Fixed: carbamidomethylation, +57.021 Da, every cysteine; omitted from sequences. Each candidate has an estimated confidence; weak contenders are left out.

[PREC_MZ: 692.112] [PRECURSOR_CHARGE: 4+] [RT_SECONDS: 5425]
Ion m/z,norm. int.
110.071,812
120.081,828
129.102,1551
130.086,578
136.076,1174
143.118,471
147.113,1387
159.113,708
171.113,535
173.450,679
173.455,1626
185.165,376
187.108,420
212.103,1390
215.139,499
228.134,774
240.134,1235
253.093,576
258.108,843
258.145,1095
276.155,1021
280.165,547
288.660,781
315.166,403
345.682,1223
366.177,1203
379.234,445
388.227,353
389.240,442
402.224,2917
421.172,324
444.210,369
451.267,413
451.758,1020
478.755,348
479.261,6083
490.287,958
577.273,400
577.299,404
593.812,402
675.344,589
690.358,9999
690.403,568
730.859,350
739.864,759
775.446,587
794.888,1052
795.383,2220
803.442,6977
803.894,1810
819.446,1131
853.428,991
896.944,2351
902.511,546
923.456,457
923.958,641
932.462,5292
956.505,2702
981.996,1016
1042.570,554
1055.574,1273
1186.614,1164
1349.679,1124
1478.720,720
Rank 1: HDLLPNLVASVQEYMVHESITLEK (confidence 0.99)
Calculated monoisotopic mass: 2764.4106 Da
Share of listed intensity explained: 93%
Backbone bonds with an ion: 21 of 23
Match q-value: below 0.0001
From protein: LemA protein (SMUL_3294, A0AA86E0Z2)
Protein's organism: Sulfurospirillum multivorans
Observed mass: 2764.419 Da
Interpreted peaks: [(690.358, "b6"), (803.442, "b7"), (479.261, "b4"), (932.462, "y16++"), (402.224, "b7++"), (956.505, "y8"), (896.944, "y15++"), (795.383, "y13-NH3++"), (803.894, "y13++"), (129.102, "y1-H2O"), (212.103, "int. PN"), (147.113, "y1"), (1055.574, "y9"), (240.134, "b4++"), (345.682, "b6++"), (366.177, "b3"), (136.076, "immonium Y"), (1186.614, "y10"), (819.446, "y7"), (1349.679, "y11"), (258.145, "y2-H2O"), (794.888, "y13-H2O++"), (276.155, "y2"), (451.758, "b8++"), (981.996, "y17++"), (853.428, "y14++"), (490.287, "y4"), (258.108, "int. QE"), (110.071, "immonium H"), (288.660, "b5++"), (228.134, "int. NL"), (739.864, "y12++"), (1478.720, "y12"), (159.113, "int. SV-CO"), (923.958, "y16-H2O++ isotope"), (675.344, "y11++"), (775.446, "a7"), (130.086, "y1-NH3"), (253.093, "b2"), (690.403, "y6"), (1042.570, "b10-H2O"), (902.511, "b8"), (171.113, "int. VA"), (215.139, "int. IT"), (143.118, "int. VA-CO"), (923.456, "y16-H2O++"), (389.240, "y3"), (187.108, "int. SV"), (451.267, "a4"), (315.166, "int. SVQ"), (593.812, "y10++"), (444.210, "int. SVQE"), (730.859, "y12-H2O++"), (478.755, "y8++"), (421.172, "int. QEY")]

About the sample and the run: Species listed for the study: Sulfurospirillum multivorans and Sulfurospirillum cavolei NBRC 109482. Conditions of this sample: material: cells; extract: crude extract, short SDS gel cleanup. The proteins underwent trypsin digestion. Spectra were acquired by HCD fragmentation; the instrument was Orbitrap Fusion.